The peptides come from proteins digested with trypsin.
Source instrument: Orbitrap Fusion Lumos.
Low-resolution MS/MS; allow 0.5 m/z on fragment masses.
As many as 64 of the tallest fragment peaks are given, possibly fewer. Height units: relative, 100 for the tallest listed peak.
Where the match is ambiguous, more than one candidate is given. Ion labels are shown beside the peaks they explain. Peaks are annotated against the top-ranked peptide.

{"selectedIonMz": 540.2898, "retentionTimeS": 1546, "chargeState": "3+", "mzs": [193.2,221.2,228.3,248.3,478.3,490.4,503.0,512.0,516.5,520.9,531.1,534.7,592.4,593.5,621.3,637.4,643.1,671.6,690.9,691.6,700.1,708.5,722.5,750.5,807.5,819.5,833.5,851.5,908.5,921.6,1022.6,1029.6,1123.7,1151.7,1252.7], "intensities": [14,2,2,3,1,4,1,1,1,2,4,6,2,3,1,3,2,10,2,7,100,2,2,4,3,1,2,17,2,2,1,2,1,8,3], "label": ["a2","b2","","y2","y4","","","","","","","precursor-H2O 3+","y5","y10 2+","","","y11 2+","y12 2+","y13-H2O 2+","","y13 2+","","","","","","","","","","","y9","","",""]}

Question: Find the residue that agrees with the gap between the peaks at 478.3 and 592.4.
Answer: A difference of 114.1 is observed; it matches asparagine (N), residue mass 114.0.

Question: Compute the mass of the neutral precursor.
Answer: First m/z − 1.00728, then × 3: 1617.848 Da.

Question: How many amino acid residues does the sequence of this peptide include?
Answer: Its length is 15 residues.

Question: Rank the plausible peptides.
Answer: GYGGVRPQIVNTETK (secure)

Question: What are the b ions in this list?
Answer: b2.

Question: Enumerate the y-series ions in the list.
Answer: y2, y4, y5, y9, y10, y11, y12 and y13.

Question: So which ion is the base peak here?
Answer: Peak m/z 700.1 -> y13 2+: the last 13 residues (GGVRPQIVNTETK), charge 2+.

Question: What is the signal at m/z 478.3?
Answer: The peak at m/z 478.3 is assigned to y4, which represents the last 4 residues (TETK), charge 1+.